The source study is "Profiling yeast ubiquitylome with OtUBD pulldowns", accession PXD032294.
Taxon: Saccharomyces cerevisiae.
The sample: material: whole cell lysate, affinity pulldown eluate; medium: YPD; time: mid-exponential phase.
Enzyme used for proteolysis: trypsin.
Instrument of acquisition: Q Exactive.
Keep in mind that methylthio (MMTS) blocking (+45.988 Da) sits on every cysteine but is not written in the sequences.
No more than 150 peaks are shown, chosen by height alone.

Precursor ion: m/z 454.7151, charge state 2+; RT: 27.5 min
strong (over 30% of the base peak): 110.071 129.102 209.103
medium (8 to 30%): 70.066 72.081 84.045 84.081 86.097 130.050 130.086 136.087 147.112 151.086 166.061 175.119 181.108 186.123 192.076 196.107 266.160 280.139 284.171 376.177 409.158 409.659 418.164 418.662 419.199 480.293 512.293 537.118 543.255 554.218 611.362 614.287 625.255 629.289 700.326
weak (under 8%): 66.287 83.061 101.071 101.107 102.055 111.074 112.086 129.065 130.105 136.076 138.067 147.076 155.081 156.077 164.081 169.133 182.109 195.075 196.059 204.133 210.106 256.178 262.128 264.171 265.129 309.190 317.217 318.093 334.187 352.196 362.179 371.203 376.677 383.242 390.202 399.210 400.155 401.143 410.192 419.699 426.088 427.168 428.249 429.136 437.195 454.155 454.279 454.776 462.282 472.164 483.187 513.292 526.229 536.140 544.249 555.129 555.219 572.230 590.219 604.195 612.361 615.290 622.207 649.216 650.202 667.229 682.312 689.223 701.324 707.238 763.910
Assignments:
mz,ion
70.066,immonium P
72.081,immonium V
84.081,immonium K-NH3
101.107,immonium K
110.071,immonium H
111.074,immonium H iso1
129.102,y1-H2O
130.086,y1-NH3
130.105,y1-H2O iso1
147.112,y1
181.108,a2
182.109,a2 iso1
209.103,b2
210.106,b2 iso1
262.128,b3-H2O
266.160,y2-H2O
280.139,b3
284.171,y2
318.093,int(ACP)
334.187,int(PVH)
383.242,y3
401.143,a4
419.199,y7^2
419.699,y7^2 iso1
429.136,b4
462.282,y4-H2O
480.293,y4
483.187,int(CPVH)
625.255,b6
629.289,y5
700.326,y6
701.324,y6 iso1
Best candidate: AHACPVHK
Probability correct: 0.99
Calculated mass: 907.4157 Da
Share of listed intensity explained: 52%
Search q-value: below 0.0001
Protein match: Protein LDB19 (LDB19, Q12502)
Position in protein: 336-343
Organism: Saccharomyces cerevisiae
Residues the ladder does not order: none